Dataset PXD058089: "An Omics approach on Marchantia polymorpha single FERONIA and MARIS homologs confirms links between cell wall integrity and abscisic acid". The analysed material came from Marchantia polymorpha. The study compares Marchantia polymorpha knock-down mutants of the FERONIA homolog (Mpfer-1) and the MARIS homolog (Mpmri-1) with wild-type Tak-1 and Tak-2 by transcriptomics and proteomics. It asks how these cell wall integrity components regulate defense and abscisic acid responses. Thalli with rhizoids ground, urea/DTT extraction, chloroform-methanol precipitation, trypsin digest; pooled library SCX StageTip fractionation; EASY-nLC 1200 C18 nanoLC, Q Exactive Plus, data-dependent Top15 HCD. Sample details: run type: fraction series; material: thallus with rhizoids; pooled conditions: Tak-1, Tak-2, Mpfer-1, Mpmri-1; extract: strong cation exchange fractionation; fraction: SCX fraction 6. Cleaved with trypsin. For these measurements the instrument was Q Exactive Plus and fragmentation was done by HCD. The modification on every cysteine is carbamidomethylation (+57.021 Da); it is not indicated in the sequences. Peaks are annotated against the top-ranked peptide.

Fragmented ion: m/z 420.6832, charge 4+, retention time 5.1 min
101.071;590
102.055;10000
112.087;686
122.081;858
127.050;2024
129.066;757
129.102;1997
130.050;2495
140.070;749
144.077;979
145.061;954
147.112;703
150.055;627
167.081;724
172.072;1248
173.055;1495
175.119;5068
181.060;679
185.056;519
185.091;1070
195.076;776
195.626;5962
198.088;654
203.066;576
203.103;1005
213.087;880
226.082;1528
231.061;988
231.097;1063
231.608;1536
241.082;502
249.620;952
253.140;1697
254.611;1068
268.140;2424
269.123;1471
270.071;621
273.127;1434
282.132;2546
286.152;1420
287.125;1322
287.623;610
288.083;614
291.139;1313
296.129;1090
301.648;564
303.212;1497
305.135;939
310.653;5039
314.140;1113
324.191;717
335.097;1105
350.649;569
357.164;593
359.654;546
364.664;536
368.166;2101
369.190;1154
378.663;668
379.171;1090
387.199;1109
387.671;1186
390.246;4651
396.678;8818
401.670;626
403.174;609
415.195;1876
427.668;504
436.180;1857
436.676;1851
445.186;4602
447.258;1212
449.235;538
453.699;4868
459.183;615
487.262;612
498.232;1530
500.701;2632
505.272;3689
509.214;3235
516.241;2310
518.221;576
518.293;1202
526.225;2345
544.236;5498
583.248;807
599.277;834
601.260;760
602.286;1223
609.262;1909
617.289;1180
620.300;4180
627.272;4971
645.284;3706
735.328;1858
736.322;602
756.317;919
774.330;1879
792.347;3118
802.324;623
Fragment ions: y(1) +R (175.119) | y(2) +K (303.212) | y(3) +S (390.246) | y(3)++ (195.626) | y(4) +D (505.272) | y(4)++ (253.140) | y(5) +D (620.300) | y(5)++ (310.653) | y(6) +D (735.328) | y(6)++ (368.166) | y(7) +G (792.347) | y(7)++ (396.678) | y(8)++ +N (453.699) | y(9)++ +E (518.221) | b(2) +ER (286.152) | b(3) +E (415.195) | b(4) +E (544.236) | b(5) +T (645.284) | b(6) +E (774.330) | b(6)++ (387.671) | y(4)-H2O (487.262) | y(5)-H2O (602.286) | y(5)-H2O++ (301.648) | y(6)-NH3++ (359.654) | y(8)-NH3++ (445.186) | y(9)-H2O++ (509.214) | b(2)-H2O (268.140) | b(2)-NH3 (269.123) | b(4)-H2O (526.225) | b(5)-H2O (627.272) | b(5)-H2O++ (314.140) | b(6)-H2O (756.317) | b(6)-H2O++ (378.663) | a(1) (102.055) | a(3) (387.199) | a(4) (516.241) | a(5) (617.289) | internal NG-CO (144.077) | internal GD-CO (145.061) | internal NG (172.072) | internal GD (173.055) | internal DS-H2O (185.056) | internal DS (203.066) | internal ET-CO (203.103) | internal ET-H2O (213.087) | internal DD (231.061) | internal ET (231.097) | internal GDD (288.083) | R-NH3 immonium (112.087)
Best hit: EREETENGDDDSKR (99%)
Modified residues: none; Monoisotopic mass: 1678.7030 Da; Matched intensity: 69%; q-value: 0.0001; From protein: Uncharacterized protein (AXG93_339s1010, A0A176WAW9); Location: 145-158; Observed mass: 1678.704 Da